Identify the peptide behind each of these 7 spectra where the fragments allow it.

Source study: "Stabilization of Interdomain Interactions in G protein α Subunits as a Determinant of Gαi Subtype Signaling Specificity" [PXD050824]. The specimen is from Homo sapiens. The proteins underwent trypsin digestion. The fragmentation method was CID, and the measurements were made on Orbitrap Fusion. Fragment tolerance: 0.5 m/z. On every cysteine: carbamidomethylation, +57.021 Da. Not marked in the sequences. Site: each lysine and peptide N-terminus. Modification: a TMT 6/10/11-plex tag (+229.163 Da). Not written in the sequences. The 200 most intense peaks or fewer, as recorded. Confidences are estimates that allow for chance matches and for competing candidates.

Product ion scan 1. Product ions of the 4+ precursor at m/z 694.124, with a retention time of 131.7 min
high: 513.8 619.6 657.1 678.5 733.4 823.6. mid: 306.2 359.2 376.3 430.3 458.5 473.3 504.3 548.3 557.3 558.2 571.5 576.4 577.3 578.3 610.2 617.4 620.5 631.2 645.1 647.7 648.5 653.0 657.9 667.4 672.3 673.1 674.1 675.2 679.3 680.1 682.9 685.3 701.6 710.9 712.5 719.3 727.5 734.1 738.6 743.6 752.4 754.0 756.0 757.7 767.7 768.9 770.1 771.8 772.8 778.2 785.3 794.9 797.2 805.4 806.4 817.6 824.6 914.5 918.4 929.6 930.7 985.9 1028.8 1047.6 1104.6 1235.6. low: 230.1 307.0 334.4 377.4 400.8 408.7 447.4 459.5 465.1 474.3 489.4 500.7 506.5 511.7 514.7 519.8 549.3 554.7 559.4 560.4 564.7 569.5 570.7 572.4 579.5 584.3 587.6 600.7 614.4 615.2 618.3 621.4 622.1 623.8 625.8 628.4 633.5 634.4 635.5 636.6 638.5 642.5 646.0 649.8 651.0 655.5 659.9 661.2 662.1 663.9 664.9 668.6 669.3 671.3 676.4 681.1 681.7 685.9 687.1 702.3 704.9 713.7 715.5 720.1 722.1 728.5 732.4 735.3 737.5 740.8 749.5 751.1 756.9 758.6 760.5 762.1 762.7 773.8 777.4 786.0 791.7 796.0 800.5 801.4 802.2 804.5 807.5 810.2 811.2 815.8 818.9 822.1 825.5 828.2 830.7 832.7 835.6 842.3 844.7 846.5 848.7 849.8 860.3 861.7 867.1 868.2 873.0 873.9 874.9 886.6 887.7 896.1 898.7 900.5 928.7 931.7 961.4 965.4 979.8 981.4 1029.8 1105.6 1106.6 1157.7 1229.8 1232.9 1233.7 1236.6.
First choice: VKETPQFLHMGEIIDGVDMR, probability 0.95
Mods: only the fixed ones
Calculated monoisotopic mass: 2772.4708 Da
Bonds covered: 12 of 19
Organism: Homo sapiens
Ions assigned: 306.2 is y2; 577.3 is y5; 805.4 is y7; 918.4 is y8; 1047.6 is y9; 1104.6 is y10; 1235.6 is y11; 458.5 is y12+++; 743.6 is y13++; 929.6 is y16++; 571.5 is b6++; 645.1 is b7++; 701.6 is b8++; 770.1 is b9++; 619.6 is b12+++; 657.1 is b13+++; 733.4 is b15+++; 752.4 is b16+++; 823.6 is b18+++; 578.3 is y5 isotope; 806.4 is y7 isotope; 1105.6 is y10 isotope; 1236.6 is y11 isotope

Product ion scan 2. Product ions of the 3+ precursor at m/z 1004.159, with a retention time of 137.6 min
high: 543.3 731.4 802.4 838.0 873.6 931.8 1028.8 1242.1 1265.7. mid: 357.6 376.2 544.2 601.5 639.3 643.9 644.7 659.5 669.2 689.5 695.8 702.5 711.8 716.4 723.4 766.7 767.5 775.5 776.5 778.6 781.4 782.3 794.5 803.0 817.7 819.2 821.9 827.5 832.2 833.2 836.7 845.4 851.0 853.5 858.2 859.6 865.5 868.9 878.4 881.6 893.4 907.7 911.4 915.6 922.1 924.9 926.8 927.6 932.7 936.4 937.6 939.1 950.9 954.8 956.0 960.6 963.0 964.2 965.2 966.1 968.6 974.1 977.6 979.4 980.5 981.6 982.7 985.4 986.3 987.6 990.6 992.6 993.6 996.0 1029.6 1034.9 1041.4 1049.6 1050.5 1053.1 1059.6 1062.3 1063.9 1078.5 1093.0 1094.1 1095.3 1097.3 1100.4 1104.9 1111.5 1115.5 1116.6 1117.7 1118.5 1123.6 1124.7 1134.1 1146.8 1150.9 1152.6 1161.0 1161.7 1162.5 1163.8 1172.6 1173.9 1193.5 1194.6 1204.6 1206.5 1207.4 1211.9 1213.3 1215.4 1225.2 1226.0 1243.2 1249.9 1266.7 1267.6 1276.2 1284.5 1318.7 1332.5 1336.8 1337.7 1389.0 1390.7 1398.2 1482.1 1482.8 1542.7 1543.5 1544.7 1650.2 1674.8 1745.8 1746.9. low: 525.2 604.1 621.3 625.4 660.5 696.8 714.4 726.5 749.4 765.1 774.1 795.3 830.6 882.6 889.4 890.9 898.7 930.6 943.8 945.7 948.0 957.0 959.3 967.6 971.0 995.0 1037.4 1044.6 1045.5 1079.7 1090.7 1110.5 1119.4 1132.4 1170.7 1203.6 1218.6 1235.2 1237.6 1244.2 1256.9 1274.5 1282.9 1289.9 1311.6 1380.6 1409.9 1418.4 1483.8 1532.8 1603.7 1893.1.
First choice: AASGEDSTEEALAAAAAPWEGGPVPGVDR, probability 0.60
Ions assigned: 543.3 is y5; 853.5 is y9; 982.7 is y10; 1265.7 is y12; 1336.8 is y13; 967.6 is y20++; 1390.7 is b12; 1532.8 is b14; 1603.7 is b15; 802.4 is b15++; 1674.8 is b16; 838.0 is b16++; 1745.8 is b17; 873.6 is b17++; 922.1 is b18++; 1318.7 is y13-H2O; 1059.6 is b9-H2O; 1049.6 is a9; 544.2 is y5 isotope; 1266.7 is y12 isotope; 1337.7 is y13 isotope; 1746.9 is b17 isotope

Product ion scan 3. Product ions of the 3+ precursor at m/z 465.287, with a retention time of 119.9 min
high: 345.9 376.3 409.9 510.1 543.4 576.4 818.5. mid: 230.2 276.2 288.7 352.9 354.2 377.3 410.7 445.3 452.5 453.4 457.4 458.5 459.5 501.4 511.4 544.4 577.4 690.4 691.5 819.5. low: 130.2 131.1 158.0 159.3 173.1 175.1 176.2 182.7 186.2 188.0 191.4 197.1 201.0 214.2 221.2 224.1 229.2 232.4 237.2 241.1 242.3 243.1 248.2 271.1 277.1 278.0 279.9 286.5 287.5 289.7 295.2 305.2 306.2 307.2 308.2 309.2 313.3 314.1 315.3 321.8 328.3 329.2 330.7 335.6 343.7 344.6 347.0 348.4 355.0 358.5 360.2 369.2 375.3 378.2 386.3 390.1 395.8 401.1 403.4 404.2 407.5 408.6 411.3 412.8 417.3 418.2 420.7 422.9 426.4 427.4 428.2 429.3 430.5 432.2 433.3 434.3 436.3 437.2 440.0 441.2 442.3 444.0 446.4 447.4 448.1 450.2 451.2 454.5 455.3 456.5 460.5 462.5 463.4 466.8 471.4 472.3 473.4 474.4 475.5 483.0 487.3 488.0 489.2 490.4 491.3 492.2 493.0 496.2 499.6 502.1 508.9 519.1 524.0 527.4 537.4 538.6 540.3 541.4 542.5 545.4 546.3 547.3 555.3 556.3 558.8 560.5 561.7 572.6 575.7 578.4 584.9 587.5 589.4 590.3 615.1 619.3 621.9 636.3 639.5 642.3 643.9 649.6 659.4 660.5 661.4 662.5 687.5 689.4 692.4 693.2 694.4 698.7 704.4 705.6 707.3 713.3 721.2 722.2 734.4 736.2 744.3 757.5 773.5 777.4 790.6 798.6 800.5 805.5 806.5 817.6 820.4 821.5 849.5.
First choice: YPSLQSLK, probability 0.45; or YPSLSQLK, probability 0.30; or ELAFQISK, probability 0.10
Ions assigned (best match): 376.3 is y1; 576.4 is y3; 288.7 is y3++; 352.9 is y4++; 490.4 is b2; 690.4 is b4; 345.9 is b4++; 818.5 is b5; 453.4 is b6++; 510.1 is b7++; 459.5 is precursor-H2O+++; 377.3 is y1 isotope; 491.3 is b2 isotope; 691.5 is b4 isotope; 819.5 is b5 isotope

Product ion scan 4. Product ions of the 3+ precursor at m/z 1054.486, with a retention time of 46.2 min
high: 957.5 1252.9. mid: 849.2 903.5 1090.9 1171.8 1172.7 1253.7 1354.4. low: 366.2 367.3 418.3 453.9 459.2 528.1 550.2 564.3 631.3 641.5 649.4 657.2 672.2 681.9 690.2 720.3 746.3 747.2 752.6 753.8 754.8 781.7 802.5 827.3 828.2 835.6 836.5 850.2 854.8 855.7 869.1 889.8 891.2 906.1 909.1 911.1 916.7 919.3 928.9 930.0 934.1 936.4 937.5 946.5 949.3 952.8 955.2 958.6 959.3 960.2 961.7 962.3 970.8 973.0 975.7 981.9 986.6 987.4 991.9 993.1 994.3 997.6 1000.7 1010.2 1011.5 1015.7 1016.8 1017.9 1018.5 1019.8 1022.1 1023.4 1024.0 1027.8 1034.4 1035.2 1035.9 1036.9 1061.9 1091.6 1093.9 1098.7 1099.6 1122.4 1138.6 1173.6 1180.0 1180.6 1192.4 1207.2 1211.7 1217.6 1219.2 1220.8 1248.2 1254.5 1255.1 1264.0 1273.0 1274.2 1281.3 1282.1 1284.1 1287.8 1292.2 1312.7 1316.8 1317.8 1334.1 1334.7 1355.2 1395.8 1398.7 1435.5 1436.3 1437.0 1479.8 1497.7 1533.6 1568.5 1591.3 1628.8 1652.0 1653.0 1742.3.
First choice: unknown

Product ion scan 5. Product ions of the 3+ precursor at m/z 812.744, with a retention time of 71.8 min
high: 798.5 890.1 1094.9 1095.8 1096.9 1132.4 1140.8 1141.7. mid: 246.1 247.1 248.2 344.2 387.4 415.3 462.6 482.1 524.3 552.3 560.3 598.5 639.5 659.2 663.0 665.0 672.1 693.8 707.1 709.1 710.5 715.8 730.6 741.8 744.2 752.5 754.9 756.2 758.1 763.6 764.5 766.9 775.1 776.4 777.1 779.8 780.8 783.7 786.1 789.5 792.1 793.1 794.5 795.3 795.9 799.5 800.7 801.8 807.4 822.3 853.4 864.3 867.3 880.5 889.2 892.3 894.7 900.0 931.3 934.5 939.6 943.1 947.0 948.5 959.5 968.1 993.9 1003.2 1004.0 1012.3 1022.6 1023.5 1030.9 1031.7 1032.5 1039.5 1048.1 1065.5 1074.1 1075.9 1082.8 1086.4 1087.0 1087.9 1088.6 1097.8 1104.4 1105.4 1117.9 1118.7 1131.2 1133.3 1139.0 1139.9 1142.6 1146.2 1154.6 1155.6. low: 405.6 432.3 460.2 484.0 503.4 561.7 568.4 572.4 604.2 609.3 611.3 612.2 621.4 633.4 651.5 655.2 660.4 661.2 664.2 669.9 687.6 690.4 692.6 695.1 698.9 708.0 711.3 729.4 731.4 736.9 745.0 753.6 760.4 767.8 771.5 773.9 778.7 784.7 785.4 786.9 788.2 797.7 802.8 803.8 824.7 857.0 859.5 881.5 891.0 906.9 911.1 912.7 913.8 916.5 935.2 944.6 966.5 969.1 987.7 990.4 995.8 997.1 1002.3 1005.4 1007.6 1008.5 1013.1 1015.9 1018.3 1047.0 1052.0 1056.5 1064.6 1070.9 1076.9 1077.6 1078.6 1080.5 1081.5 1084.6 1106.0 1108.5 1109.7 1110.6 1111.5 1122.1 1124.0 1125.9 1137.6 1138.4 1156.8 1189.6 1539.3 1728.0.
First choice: not identified

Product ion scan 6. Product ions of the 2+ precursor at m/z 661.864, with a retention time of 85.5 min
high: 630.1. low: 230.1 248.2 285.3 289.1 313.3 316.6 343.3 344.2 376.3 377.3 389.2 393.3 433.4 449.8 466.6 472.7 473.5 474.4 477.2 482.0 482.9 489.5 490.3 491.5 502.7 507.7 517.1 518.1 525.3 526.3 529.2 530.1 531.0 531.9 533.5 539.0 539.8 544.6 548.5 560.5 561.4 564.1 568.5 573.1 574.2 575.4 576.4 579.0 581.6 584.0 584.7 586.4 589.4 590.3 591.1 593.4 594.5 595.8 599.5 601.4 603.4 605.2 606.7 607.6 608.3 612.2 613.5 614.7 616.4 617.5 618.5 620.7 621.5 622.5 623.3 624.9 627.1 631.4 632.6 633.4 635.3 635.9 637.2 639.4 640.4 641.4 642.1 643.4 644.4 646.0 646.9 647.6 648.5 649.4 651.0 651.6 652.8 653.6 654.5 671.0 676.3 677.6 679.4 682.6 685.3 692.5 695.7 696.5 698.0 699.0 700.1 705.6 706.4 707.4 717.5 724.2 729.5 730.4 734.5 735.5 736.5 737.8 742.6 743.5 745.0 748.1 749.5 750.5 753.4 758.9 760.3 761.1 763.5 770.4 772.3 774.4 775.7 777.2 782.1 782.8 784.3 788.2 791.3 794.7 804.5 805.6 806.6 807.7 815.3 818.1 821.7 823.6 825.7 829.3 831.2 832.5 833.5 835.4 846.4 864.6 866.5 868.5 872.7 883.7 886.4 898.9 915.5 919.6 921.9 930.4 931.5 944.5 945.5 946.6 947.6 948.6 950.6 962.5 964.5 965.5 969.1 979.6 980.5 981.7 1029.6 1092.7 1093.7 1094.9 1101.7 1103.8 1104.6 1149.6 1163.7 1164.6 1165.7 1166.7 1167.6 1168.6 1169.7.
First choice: no confident match

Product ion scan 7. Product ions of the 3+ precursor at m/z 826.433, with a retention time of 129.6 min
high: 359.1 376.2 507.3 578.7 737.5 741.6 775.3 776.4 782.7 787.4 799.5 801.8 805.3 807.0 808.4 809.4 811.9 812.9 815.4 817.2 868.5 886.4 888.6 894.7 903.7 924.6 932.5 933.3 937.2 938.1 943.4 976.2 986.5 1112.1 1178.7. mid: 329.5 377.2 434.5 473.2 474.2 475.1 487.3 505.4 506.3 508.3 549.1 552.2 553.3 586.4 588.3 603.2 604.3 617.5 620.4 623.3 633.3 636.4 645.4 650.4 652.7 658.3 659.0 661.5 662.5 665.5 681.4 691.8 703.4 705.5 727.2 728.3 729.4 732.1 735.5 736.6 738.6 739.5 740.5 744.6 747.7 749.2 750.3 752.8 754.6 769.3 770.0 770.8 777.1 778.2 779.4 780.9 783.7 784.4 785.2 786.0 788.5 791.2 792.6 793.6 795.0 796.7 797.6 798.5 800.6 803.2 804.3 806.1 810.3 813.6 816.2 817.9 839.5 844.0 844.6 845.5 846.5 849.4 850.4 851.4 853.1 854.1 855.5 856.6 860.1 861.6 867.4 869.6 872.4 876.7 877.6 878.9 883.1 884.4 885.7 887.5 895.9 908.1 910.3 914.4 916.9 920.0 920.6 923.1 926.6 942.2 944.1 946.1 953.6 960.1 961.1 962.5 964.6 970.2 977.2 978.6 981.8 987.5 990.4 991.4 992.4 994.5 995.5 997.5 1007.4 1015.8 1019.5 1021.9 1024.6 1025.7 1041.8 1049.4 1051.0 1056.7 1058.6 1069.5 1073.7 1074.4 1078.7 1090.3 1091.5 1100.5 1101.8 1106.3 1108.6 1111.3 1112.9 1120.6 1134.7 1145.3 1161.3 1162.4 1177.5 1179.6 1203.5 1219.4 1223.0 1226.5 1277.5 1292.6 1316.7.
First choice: unassigned